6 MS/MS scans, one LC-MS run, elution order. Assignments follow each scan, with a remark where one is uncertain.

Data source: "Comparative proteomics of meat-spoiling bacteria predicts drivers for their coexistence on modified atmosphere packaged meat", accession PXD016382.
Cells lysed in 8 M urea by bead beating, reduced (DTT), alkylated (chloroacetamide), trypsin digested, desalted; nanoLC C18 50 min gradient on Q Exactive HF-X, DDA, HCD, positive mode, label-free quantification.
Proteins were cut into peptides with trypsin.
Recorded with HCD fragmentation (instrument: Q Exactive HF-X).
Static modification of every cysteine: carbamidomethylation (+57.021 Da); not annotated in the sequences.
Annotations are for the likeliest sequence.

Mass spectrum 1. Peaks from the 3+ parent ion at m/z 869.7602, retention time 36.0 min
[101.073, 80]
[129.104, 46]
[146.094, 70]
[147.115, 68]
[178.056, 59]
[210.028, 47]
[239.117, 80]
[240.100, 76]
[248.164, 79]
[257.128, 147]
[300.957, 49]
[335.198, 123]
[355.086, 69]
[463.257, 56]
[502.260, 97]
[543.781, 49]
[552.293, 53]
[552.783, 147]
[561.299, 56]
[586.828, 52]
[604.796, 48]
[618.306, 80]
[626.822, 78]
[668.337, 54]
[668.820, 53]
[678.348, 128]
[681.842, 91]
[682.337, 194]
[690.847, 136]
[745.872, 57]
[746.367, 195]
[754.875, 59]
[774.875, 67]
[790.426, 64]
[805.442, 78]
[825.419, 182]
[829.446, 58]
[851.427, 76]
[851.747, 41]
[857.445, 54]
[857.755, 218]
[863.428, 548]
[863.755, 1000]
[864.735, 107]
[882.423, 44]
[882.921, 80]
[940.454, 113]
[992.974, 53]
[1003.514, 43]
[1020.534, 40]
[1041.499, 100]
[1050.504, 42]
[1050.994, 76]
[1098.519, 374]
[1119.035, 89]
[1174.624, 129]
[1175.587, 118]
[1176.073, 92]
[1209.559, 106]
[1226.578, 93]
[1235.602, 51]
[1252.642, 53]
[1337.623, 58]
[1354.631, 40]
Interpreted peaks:
ion	m/z
y1	147.115
y2	248.164
y3	335.198
y4	463.257
y6	678.348
y7	825.419
y8	940.454
y9	1041.499
y10	1098.519
y11	1226.578
y12	1354.631
y17++	992.974
y18++	1050.504
y19++	1119.035
y20++	1175.587
b2	257.128
b8	1020.534
b9++	561.299
b10	1252.642
b10++	626.822
b11++	690.847
b12++	754.875
y1-H2O	129.104
y11-NH3	1209.559
y11-H2O++	604.796
y12-NH3	1337.623
y12-H2O++	668.820
b2-H2O	239.117
b2-NH3	240.100
b8-NH3	1003.514
b8-NH3++	502.260
b9-H2O++	552.293
b9-NH3++	552.783
b10-NH3	1235.602
b10-NH3++	618.306
b11-H2O++	681.842
b11-NH3++	682.337
b12-H2O++	745.872
b12-NH3++	746.367
b13-NH3++	774.875
b15-H2O++	882.423
b15-NH3++	882.921
a1	101.073
prec-H2O+++	863.428
prec-NH3+++	863.755
Match: QQLHDRIETMQQGTDFSQQSTK selected as M+1, 0.99
Chemical formula: C107H172N34O40S
Matched intensity: 79%
Backbone bonds with an ion: 17 of 21

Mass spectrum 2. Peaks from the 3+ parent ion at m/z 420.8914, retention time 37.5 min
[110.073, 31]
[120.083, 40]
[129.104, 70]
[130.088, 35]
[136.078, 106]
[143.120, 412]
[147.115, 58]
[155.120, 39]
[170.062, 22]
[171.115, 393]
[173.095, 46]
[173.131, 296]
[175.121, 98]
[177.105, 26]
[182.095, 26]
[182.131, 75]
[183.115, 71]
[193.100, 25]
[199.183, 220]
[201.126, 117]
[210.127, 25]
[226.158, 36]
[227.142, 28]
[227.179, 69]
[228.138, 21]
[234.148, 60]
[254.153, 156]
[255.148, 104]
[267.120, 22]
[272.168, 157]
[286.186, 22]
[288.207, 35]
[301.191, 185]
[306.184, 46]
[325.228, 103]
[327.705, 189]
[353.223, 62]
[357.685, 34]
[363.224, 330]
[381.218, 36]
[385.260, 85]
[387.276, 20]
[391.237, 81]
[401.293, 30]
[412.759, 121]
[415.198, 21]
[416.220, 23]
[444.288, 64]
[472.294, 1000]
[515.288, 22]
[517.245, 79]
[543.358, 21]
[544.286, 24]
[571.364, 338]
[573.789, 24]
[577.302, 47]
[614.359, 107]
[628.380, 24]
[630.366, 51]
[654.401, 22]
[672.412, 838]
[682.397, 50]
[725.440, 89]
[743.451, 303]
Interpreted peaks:
ion	m/z
y1	175.121
y5	577.302
y6++	357.685
y7++	415.198
y9++	517.245
y10++	573.789
b2	227.179
a2	199.183
immonium H	110.073
immonium F	120.083
Match: IIGFDHSEVSR selected as M+1, 0.80

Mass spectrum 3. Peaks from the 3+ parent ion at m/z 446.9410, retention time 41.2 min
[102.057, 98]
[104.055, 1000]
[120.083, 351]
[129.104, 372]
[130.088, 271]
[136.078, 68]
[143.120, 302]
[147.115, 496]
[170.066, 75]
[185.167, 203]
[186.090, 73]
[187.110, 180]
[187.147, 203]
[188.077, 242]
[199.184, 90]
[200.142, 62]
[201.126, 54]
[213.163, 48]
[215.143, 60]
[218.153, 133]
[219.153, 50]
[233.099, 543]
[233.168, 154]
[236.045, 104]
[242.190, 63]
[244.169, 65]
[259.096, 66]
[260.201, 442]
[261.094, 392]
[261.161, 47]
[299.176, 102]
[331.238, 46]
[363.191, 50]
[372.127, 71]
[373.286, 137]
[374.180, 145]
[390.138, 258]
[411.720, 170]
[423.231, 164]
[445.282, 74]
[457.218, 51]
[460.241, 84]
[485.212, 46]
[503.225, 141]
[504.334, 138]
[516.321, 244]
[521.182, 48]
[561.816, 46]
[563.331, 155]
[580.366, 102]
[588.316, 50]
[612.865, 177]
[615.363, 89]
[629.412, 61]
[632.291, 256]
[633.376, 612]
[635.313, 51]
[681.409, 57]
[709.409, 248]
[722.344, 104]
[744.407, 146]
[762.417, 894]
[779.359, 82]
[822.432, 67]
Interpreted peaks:
ion	m/z
y1	147.115
y2	218.153
y3	331.238
y4	445.282
y5	516.321
y6	629.412
y10++	563.331
y11++	612.865
b2	213.163
b5	580.366
b6	709.409
y1-H2O	129.104
y1-NH3	130.088
y2-H2O	200.142
y2-NH3	201.126
a2	185.167
a6	681.409
immonium E	102.057
Match: LVRPNELANLAK selected as M+1, 0.99
Chemical formula: C59H104N18O17
Matched intensity: 25%
Backbone bonds with an ion: 9 of 11

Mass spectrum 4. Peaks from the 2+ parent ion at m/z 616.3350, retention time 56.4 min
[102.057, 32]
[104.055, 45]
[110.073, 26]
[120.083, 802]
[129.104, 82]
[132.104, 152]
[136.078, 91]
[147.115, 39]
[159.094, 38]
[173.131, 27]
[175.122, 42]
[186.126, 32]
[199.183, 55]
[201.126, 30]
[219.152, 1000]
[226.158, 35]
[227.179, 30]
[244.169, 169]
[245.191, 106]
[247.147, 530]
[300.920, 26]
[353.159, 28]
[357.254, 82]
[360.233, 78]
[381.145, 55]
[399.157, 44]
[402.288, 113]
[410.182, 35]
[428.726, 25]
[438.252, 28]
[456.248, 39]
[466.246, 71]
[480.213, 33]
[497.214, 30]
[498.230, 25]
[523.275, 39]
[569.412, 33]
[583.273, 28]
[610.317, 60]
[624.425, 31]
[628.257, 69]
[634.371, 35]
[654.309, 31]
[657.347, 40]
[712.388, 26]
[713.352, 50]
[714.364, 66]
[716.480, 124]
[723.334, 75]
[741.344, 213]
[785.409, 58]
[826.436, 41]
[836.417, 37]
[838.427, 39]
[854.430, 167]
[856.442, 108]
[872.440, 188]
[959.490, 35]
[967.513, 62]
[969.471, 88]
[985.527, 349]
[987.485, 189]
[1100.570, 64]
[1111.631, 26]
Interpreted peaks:
ion	m/z
y1	132.104
y2	245.191
y6	657.347
y7	714.364
y8	785.409
y9	872.440
y10	985.527
b2	247.147
b3	360.233
b7	712.388
b9	856.442
b9++	428.726
b10	987.485
b11	1100.570
y2-H2O	227.179
y9-H2O	854.430
y10-H2O	967.513
b9-H2O	838.427
b10-H2O	969.471
a2	219.152
a10	959.490
int(LS-CO)	173.131
int(LS)	201.126
int(SAGH)	353.159
immonium M	104.055
immonium H	110.073
immonium F	120.083
Match: FVLSAGHGSMLL, 0.99
Chemical formula: C56H90N14O15S
Precursor mass error: +10.0 ppm
Matched intensity: 68%
Backbone bonds with an ion: 9 of 11
Cleavage: one end was not made by the enzyme

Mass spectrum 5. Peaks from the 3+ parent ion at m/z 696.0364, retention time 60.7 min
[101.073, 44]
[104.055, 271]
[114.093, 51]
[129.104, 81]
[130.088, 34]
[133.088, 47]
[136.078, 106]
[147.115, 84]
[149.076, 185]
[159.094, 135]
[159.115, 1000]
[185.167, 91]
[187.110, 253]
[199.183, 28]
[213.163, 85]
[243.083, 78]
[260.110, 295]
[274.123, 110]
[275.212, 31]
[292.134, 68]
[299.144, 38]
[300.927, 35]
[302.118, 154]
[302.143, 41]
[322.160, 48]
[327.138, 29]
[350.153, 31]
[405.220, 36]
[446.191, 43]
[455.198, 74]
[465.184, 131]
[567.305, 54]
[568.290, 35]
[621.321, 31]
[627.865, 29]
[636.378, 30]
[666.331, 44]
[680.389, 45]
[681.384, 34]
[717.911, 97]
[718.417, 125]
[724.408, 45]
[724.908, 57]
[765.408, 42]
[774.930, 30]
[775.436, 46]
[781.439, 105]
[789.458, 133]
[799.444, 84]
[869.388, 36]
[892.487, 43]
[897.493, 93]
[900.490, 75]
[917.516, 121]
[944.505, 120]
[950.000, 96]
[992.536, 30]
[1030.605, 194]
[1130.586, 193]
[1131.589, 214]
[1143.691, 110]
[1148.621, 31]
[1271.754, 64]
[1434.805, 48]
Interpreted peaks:
ion	m/z
y1	147.115
y2	275.212
y6	718.417
y7	789.458
y8	917.516
y9	1030.605
y10	1143.691
y11	1271.754
y11++	636.378
y12	1434.805
y12++	717.911
y13++	799.444
y14++	892.487
y15++	950.000
b2	187.110
y1-H2O	129.104
y1-NH3	130.088
y8-NH3	900.490
y11-NH3++	627.865
a2	159.115
int(DW-CO)	274.123
int(YQ)	292.134
int(YY-CO)	299.144
int(DW)	302.118
int(WY-CO)	322.160
int(YY)	327.138
int(WY)	350.153
int(YQI)	405.220
int(YYQ)	455.198
int(DWY)	465.184
immonium Q	101.073
immonium Y	136.078
immonium W	159.094
Match: SVDWYYQILQATNDLKK selected as M+1, 0.99
Chemical formula: C96H145N23O29
Matched intensity: 60%
Backbone bonds with an ion: 12 of 16

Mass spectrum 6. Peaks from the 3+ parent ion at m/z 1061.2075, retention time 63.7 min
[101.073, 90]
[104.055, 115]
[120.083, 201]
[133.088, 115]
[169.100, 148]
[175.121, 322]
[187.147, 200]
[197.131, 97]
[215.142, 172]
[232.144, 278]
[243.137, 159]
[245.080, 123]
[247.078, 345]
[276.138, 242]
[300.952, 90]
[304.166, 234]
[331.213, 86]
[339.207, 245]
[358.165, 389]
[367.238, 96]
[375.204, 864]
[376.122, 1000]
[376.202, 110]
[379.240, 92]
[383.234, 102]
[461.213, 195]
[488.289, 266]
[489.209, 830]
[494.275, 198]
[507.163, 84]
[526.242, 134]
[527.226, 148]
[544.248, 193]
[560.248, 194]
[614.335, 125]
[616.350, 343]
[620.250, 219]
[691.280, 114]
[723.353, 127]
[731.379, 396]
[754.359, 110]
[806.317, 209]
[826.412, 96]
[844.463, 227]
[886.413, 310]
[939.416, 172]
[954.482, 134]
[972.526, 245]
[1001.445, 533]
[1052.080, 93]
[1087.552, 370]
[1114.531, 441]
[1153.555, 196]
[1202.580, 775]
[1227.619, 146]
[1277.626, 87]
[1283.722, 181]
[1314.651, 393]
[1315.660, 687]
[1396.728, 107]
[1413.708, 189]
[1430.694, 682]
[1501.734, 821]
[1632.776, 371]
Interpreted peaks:
ion	m/z
y1	175.121
y2	232.144
y3	331.213
y4	494.275
y6	723.353
y7	886.413
y8	1001.445
y9	1114.531
y10	1227.619
y11	1314.651
y12	1413.708
b2	215.142
b4	383.234
b11	1153.555
b2-H2O	197.131
a2	187.147
int(PLQ)	339.207
int(IPAP)	379.240
int(PLQFQ)	614.335
immonium Q	101.073
immonium F	120.083
y11 13C	1315.660
Match: TIPAPIDNSDEPLQFQVSLLDYNDYVGR selected as M+2, 0.98
Chemical formula: C142H215N35O48
Matched intensity: 31%
Backbone bonds with an ion: 14 of 27